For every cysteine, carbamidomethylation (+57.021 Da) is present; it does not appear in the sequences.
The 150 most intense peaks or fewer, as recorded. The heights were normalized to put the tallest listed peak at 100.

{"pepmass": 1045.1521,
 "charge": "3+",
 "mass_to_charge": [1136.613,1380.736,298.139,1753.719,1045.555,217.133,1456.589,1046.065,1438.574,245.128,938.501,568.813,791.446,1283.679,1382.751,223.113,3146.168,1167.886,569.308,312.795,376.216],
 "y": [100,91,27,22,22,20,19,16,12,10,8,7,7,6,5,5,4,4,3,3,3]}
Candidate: MEGPFGDHTGYYTPAEPFPTFTLTGIMR (0.60)
Annotated peaks:
- y10, 1136.613
- y12, 1380.736
- int(PAE), 298.139
- b16, 1753.719
- int(PF-CO), 217.133
- b13, 1456.589
- b13-H2O, 1438.574
- int(PF), 245.128
- y10²⁺, 568.813
- y7, 791.446
- y11, 1283.679

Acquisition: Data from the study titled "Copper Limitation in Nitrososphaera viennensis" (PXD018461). Taxon: Nitrososphaera viennensis EN76. The digestion used trypsin. Analysis was carried out on Q Exactive Plus. Multiply charged fragments may be listed at their singly charged m/z, since the data were charge-deconvoluted.